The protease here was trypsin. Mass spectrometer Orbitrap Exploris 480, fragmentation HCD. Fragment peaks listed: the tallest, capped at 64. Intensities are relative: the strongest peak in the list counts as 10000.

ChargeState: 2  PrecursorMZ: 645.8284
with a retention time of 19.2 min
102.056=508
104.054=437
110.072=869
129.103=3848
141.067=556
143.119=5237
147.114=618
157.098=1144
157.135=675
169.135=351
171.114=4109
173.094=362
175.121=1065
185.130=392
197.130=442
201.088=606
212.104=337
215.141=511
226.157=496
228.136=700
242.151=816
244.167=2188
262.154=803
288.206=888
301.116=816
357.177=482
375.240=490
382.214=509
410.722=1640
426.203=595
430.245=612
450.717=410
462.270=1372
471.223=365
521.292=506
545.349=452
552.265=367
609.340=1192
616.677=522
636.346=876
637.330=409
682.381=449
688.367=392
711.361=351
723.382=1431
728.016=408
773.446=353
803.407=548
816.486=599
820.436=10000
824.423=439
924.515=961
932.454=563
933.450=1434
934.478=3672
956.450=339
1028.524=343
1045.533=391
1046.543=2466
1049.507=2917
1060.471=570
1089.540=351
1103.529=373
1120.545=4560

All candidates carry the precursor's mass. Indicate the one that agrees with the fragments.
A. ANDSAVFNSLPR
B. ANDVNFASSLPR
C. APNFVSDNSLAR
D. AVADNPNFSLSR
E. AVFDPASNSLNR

Select D (AVADNPNFSLSR).

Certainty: very strong, 99%
Ion assignments: a2 143.12, b2 171.11, y1 175.12, internal-NP 212.10, b3 242.15, y2 262.15, internal-ADN 301.12, b4 357.18, y3 375.24, y7++ 410.72, y4 462.27, b5 471.22, y10-NH3++ 552.27, y5 609.34, y6 723.38, y7-NH3 803.41, y7 820.44, y8 934.48, y9 1049.51, y10-NH3 1103.53, y10 1120.55